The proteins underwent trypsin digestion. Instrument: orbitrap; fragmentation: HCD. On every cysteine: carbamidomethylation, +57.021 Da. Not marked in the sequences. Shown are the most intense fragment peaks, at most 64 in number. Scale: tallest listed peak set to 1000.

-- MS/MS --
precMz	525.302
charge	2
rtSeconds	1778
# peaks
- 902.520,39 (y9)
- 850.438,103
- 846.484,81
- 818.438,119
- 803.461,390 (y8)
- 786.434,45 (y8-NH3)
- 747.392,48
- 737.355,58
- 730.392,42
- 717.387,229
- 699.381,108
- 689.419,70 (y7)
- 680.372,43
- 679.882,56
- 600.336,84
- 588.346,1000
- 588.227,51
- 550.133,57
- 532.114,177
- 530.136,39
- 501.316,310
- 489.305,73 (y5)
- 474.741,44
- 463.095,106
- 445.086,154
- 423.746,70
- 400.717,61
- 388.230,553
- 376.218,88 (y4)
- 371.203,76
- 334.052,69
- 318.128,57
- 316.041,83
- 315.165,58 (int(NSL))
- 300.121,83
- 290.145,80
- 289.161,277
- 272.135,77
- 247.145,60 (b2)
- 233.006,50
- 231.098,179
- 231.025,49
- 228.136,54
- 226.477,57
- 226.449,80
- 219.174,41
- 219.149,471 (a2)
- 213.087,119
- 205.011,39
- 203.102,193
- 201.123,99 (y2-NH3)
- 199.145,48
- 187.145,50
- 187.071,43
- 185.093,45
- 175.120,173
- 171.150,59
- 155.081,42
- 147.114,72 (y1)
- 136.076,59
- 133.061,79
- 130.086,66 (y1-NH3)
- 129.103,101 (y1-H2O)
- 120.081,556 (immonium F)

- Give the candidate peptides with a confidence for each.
    FVNSLIASAK	99%

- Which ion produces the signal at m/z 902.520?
  Ion y9 is the peak at m/z 902.520: the last 9 residues (VNSLIASAK), charge 1+.

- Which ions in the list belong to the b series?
  b2.

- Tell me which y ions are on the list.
  y1, y4, y5, y7, y8 and y9.